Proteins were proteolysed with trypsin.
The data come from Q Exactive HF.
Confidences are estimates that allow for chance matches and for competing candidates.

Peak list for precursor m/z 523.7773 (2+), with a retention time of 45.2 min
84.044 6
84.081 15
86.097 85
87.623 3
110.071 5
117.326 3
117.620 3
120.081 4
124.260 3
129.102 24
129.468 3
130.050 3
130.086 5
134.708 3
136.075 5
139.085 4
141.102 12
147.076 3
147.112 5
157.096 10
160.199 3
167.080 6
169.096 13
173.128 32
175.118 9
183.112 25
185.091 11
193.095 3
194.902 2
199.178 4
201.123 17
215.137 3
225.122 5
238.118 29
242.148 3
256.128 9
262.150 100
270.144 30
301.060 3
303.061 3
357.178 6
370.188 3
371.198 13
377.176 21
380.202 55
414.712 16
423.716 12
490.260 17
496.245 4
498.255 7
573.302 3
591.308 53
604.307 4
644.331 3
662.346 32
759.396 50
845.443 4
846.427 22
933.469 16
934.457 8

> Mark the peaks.
84.04 = E-H2O immonium | 86.10 = L/I immonium | 173.13 = a2 | 175.12 = y1 | 183.11 = b2-H2O | 201.12 = b2 | 414.71 = y7-H2O^2 | 423.72 = y7^2 | 604.31 = y5 | 846.43 = y7 | 933.47 = y8

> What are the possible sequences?
LSELVESNR (probable)

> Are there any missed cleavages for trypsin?
None were missed.

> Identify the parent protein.
Magnesium transport protein CorA (corA, A0ABM5LU64), residues 225 to 233.